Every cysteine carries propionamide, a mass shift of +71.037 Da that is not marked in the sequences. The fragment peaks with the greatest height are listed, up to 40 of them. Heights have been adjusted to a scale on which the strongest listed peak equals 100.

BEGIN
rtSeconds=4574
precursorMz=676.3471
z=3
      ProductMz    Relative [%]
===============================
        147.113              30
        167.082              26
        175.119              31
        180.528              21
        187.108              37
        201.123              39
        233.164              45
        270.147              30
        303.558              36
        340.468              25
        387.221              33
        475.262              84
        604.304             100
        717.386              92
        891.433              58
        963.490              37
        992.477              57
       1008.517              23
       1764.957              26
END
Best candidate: ISSVLFGPAYTCLEAATGR (0.90)
Mods: only the fixed ones
Matched intensity: 68%
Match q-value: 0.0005
Precursor neutral mass: 2026.019 Da
Ions assigned: y1 175.119, internal SV 187.108, b2 201.123, b3-H2O 270.147, b4 387.221, y5 475.262, y6 604.304, y7 717.386, y8 891.433, y9 992.477

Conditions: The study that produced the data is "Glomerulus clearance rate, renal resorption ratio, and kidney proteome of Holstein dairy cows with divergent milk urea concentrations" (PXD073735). This sample is of Bos taurus origin. The sample: strain: German Holstein; material: kidney cortex and medulla; medium: total mixed ration, 15% crude protein. The protein sample was treated with trypsin for digestion. MS used: Q Exactive HF.